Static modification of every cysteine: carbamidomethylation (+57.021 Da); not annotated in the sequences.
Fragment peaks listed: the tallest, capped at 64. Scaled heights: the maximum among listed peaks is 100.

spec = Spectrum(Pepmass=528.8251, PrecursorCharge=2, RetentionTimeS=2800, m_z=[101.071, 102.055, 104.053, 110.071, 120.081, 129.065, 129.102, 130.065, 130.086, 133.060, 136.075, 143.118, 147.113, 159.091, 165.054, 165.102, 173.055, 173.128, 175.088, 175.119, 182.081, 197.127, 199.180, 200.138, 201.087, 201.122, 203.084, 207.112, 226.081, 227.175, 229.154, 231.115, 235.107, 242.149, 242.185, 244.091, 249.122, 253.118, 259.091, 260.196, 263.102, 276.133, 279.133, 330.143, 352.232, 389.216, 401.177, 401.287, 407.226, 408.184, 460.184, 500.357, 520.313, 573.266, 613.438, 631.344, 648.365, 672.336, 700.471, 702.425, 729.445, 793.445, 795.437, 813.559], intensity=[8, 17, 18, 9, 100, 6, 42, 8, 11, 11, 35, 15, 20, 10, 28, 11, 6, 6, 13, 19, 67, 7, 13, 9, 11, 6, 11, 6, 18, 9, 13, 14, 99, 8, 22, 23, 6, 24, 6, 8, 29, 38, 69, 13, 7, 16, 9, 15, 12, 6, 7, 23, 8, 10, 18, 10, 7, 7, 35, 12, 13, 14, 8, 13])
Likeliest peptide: ENLSLVLLR [99%]
Mods: none
Elemental formula: C47H85N13O14
Theoretical neutral mass: 1055.6339 Da
Precursor error: +1.7 ppm
Share of listed intensity explained: 16%
Bond coverage: 6 of 8
Neutral mass: 1055.636 Da
Residues the ladder does not order: E1-N2
Ion assignments: 700.471 y6 | 500.357 y4 | 244.091 b2 | 175.119 y1 | 613.438 y5 | 226.081 b2-18 | 102.055 a1 | 401.287 y3 | 813.559 y7 | 520.313 p-17(2+)

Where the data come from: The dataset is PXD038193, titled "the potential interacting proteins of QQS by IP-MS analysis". Biological source: Arabidopsis thaliana. Sample conditions: material: anthers; time: flower stage 12-15; genotype: wild type; extract: anti-FLAG immunoprecipitation. Enzyme: trypsin. Instrument and fragmentation method: LTQ, HCD.